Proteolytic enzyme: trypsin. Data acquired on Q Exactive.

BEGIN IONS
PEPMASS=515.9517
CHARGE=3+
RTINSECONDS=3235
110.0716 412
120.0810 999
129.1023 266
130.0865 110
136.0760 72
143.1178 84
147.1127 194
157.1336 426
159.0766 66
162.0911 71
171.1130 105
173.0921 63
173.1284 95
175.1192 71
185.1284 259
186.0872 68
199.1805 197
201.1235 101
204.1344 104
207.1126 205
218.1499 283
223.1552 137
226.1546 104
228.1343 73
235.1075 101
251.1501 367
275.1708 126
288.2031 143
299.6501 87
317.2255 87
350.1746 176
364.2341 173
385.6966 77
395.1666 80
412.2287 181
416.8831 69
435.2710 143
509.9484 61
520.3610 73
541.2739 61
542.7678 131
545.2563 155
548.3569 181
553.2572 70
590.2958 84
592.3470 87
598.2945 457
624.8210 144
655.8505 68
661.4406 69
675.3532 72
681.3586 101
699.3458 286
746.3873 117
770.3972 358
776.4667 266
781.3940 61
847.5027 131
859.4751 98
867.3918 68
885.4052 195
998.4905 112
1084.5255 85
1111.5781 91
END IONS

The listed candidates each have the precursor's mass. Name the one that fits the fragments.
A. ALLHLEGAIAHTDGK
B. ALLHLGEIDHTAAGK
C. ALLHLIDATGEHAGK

Best fit: C
How many b and y ions does each candidate match? 9 for A, 13 for B and 21 for C.

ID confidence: confident, 99%
Ion assignments:
immonium H 110.0716
y1-H2O 129.1023
y1-NH3 130.0865
y1 147.1127
a2 157.1336
int(TG) 159.0766
int(AT) 173.0921
b2 185.1284
y2 204.1344
int(LH-CO) 223.1552
int(LH) 251.1501
y3 275.1708
y6++ 299.6501
y7++ 350.1746
int(LLH) 364.2341
y8++ 385.6966
int(GEHA) 395.1666
y4 412.2287
y12+++ 416.8831
b4 435.2710
p-H2O+++ 509.9484
a5 520.3610
y5 541.2739
b5 548.3569
y6 598.2945
y12++ 624.8210
b6 661.4406
y13++ 681.3586
y7 699.3458
b7 776.4667
b8 847.5027
y9-H2O 867.3918
y9 885.4052
y10 998.4905
y11 1111.5781